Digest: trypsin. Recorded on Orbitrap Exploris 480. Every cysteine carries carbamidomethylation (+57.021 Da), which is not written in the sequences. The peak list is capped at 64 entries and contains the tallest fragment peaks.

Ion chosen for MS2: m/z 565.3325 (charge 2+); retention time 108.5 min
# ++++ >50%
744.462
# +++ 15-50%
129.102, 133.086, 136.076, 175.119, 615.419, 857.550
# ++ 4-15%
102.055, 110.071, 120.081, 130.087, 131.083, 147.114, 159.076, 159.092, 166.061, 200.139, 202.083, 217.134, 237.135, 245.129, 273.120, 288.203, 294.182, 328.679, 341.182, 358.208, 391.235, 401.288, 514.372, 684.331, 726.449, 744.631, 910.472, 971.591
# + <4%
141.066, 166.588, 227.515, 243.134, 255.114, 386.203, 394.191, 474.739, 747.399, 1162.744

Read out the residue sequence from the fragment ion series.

The 2+ precursor ion, m/z 565.3325, has neutral mass 1128.650 Da.

Series: y; read from: C-terminus; start: water plus a proton (19.018):
y1 175.119: +156.101 = R
y2 288.203: +113.084 = L/I
y3 401.288: +113.085 = L/I
y4 514.372: +113.084 = L/I
y5 615.419: +101.047 = T
y6 744.462: +129.043 = E
y7 857.550: +113.088 = L/I
y8 971.591: +114.041 = N
Interval from the last y ion to the full peptide (MH+): 158.07 = maybe A + S, or G + T; order not shown

b series, N-terminal end first, starting from the mass of a proton (1.007):
b2 159.076: +158.069 = maybe A + S, or G + T; order not shown
b3 273.120: +114.044 = N
b4 386.203: +113.083 = L/I

The steps fix [158.069]NLETLLLR, where a mass stands for residues that they leave open. Each L may be isoleucine.

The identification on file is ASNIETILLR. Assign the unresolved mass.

- AS: calculated 158.069, observed 158.069
The whole peptide comes to 1128.650 Da, against 1128.650 measured.

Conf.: 99%
Assignments: 175.119 -> y1, 288.203 -> y2, 401.288 -> y3, 514.372 -> y4, 615.419 -> y5, 744.462 -> y6, 857.550 -> y7, 971.591 -> y8, 159.076 -> b2, 273.120 -> b3, 386.203 -> b4, 726.449 -> y6-H2O, 141.066 -> b2-H2O, 131.083 -> a2, 358.208 -> a4, 202.083 -> int. SN, 243.134 -> int. IE, 102.055 -> E immonium